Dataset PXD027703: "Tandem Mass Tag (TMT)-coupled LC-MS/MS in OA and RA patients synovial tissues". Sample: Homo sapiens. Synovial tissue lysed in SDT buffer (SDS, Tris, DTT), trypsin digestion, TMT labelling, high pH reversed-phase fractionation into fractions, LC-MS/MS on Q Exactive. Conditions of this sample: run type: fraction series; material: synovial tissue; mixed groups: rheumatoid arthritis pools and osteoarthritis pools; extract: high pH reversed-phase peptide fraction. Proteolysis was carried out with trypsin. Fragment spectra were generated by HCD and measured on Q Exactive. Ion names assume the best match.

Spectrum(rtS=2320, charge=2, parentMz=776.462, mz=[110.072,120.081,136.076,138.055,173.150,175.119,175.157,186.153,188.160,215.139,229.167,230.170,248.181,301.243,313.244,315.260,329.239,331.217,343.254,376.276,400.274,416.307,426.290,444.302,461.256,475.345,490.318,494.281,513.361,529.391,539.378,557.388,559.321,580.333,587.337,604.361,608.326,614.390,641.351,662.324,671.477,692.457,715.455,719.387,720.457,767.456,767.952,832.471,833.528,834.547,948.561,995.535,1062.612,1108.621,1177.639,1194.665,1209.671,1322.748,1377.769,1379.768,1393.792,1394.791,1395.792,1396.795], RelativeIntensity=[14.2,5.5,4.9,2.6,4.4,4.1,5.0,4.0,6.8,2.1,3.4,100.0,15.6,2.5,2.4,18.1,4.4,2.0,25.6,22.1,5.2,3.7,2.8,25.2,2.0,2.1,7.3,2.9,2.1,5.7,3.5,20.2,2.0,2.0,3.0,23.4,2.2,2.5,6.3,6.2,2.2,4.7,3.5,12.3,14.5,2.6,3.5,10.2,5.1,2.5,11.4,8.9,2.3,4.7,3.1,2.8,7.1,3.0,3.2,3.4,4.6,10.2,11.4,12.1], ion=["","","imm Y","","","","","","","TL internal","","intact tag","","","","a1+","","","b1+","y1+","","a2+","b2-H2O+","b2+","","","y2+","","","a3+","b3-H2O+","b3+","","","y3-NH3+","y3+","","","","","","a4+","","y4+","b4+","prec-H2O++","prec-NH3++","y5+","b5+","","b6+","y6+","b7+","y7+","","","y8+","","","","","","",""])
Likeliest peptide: (+229.16)-LTLYLDNNK(+229.16)
Match probability: 0.99
Mods: a TMT 6/10/11-plex tag on the N-terminus and a TMT 6/10/11-plex tag on K9 | Formula: C65[13C]8H120N14[15N]2O20 | Intensity explained: 67% | Backbone bonds with an ion: 8 of 8 | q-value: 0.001 | Source protein: Lumican (LUM, P51884) | Protein positions: 208-216 | Precursor neutral mass: 1550.909 Da | Stretches of unproven order: none